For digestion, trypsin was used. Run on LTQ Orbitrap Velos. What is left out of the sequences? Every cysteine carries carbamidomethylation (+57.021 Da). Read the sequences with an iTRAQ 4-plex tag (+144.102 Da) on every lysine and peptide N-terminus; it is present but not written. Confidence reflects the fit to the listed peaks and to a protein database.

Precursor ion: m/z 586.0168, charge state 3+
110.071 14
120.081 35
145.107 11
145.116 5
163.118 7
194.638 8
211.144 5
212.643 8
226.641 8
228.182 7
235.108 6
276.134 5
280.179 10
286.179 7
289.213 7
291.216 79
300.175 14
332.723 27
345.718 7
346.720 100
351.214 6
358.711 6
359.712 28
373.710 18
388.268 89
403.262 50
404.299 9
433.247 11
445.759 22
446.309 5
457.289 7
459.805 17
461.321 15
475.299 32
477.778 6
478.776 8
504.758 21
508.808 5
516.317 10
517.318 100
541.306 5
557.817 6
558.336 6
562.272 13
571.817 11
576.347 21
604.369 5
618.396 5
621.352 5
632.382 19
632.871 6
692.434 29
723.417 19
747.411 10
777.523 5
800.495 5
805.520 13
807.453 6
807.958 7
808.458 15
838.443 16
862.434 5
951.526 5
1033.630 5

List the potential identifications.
{"KFQILDFTSPK": 0.99}

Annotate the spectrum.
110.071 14 unassigned
120.081 35 imm F
145.107 11 tag ion
145.116 5 unassigned
163.118 7 unassigned
194.638 8 y2^2
211.144 5 unassigned
212.643 8 unassigned
226.641 8 unassigned
228.182 7 unassigned
235.108 6 unassigned
276.134 5 internal FQ
280.179 10 unassigned
286.179 7 unassigned
289.213 7 unassigned
291.216 79 y1
300.175 14 unassigned
332.723 27 unassigned
345.718 7 unassigned
346.720 100 b3^2
351.214 6 unassigned
358.711 6 unassigned
359.712 28 unassigned
373.710 18 unassigned
388.268 89 y2
403.262 50 b4^2
404.299 9 unassigned
433.247 11 unassigned
445.759 22 unassigned
446.309 5 unassigned
457.289 7 y3-H2O
459.805 17 b5^2
461.321 15 unassigned
475.299 32 y3
477.778 6 unassigned
478.776 8 unassigned
504.758 21 unassigned
508.808 5 b6-NH3^2
516.317 10 unassigned
517.318 100 b6^2
541.306 5 unassigned
557.817 6 unassigned
558.336 6 y4-H2O
562.272 13 unassigned
571.817 11 unassigned
576.347 21 y4
604.369 5 unassigned
618.396 5 unassigned
621.352 5 unassigned
632.382 19 unassigned
632.871 6 unassigned
692.434 29 b3
723.417 19 y5
747.411 10 unassigned
777.523 5 a4
800.495 5 unassigned
805.520 13 b4
807.453 6 unassigned
807.958 7 unassigned
808.458 15 unassigned
838.443 16 y6
862.434 5 unassigned
951.526 5 y7
1033.630 5 b6

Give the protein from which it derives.
Large ribosomal subunit protein uL1m (MRPL1, Q9BYD6), residues 108 to 118.

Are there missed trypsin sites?
The number of missed sites is 1: after K1.

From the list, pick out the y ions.
y1, y2, y3, y4, y5, y6 and y7.